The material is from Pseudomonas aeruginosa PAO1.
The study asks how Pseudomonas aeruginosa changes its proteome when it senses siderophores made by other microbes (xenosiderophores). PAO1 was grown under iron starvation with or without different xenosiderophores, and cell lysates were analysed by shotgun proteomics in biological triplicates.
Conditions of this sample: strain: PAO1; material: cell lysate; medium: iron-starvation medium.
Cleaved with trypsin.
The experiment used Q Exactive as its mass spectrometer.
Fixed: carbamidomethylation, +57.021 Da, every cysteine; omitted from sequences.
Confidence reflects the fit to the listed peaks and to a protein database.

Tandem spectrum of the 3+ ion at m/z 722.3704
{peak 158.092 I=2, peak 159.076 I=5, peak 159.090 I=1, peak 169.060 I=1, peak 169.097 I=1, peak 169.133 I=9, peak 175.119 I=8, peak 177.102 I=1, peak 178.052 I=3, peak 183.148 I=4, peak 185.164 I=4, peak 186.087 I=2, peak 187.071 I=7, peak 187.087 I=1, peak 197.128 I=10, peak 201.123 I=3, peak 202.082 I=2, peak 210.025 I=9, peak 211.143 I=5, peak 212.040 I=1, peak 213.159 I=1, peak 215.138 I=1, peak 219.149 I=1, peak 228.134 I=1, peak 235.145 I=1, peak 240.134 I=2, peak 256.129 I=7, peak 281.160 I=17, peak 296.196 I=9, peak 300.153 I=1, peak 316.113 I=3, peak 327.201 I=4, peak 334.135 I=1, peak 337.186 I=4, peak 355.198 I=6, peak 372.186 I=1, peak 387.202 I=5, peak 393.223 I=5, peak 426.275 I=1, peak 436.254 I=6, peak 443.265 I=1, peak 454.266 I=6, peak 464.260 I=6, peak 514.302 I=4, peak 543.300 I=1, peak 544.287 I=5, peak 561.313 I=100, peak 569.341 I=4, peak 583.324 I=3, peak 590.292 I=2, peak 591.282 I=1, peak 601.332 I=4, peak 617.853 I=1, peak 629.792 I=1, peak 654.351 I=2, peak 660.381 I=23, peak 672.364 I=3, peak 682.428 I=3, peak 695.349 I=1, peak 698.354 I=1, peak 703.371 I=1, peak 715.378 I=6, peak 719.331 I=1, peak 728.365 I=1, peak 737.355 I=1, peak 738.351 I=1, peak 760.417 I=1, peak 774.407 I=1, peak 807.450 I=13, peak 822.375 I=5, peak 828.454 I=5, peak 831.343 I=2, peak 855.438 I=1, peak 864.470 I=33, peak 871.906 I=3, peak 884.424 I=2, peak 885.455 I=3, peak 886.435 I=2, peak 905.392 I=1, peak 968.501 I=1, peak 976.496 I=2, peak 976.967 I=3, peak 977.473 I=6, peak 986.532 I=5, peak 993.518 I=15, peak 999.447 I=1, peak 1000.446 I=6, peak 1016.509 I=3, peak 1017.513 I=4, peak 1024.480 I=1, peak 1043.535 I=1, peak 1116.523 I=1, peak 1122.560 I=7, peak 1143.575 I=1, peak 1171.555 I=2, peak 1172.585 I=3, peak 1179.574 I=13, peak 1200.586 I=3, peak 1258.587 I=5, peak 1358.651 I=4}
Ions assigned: 175.119 [y1+ +R], 393.223 [y3+ +AF], 464.260 [y4+ +A], 561.313 [y5+ +P], 281.160 [y5++], 660.381 [y6+ +V], 807.450 [y7+ +F], 864.470 [y8+ +G], 993.518 [y9+ +E], 1122.560 [y10+ +E], 1179.574 [y11+ +G], 590.292 [y11++], 159.076 [b2+ +SA], 256.129 [b3+ +P], 355.198 [b4+ +V], 454.266 [b5+ +V], 601.332 [b6+ +F], 672.364 [b7+ +A], 986.532 [b10+ +SNL], 1172.585 [b12+ +GE], 1358.651 [b14+ +EG], 158.092 [y1-NH3+], 544.287 [y5-NH3+], 337.186 [b4-H2O+], 436.254 [b5-H2O+], 583.324 [b6-H2O+], 855.438 [b9-H2O+], 228.134 [a3+], 327.201 [a4+], 169.060 [internal-GE-H2O], 169.097 [internal-AP], 169.133 [internal-PV-CO], 187.071 [internal-GE], 197.128 [internal-PV], 202.082 [internal-SN], 240.134 [internal-PAA], 296.196 [internal-PVV], 300.153 [internal-LGE], 316.113 [internal-GEE], 372.186 [internal-SNLG], 387.202 [internal-PAAF], 443.265 [internal-PVVF], 514.302 [internal-PVVFA]
Possible peptides:
1. SAPVVFASNLGEEGFVPAAFR: confident
Modified residues: none; Chemical formula: C100H149N25O29; Calculated monoisotopic mass: 2164.0953 Da; Explained intensity: 73%; Cleavages seen: 16 of 20; Precursor neutral mass: 2164.089 Da; Residues the ladder does not order: S1-A2, S8-L10, A19-F20